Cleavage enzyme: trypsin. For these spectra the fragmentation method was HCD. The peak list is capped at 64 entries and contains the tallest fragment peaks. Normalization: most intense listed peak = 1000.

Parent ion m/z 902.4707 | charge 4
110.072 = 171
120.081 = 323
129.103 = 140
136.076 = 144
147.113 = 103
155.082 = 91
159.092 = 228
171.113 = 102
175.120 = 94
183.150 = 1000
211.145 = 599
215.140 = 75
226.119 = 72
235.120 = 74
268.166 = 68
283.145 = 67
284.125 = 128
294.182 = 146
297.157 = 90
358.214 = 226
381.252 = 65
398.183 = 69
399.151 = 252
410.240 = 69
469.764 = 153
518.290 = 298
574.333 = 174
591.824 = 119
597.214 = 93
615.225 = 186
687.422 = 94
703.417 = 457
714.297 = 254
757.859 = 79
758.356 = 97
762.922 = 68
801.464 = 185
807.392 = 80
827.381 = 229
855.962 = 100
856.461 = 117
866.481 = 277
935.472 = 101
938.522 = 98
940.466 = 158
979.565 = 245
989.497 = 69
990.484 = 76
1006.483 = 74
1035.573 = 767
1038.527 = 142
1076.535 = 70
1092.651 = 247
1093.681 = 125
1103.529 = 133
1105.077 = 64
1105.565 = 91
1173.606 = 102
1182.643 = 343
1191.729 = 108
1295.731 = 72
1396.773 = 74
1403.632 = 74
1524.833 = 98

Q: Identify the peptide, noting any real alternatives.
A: LGIPIFYGTDAIHGNNNVWGATIFPHNIGLGATR [almost certain]

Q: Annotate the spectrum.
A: y1+ at 175.120, y6+ at 574.333, y7+ at 687.422, y8+ at 801.464, y9+ at 938.522, y9++ at 469.764, y10+ at 1035.573, y10++ at 518.290, y11+ at 1182.643, y11++ at 591.824, y12+ at 1295.731, y13+ at 1396.773, y15+ at 1524.833, y15++ at 762.922, y16++ at 855.962, y21++ at 1105.077, y22++ at 1173.606, y28+++ at 989.497, y29+++ at 1038.527, b2+ at 171.113, b4+ at 381.252, b18-NH3++ at 940.466, int(IP-CO) at 183.150, int(IP) at 211.145, int(TI) at 215.140, int(PH) at 235.120, int(GIP) at 268.166, int(PIF) at 358.214, imm H at 110.072, imm F at 120.081, imm Y at 136.076, imm W at 159.092, y16++ M+1 at 856.461

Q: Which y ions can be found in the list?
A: y1, y6, y7, y8, y9, y10, y11, y12, y13, y15, y16, y21, y22, y28 and y29.

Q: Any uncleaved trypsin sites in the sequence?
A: There are none.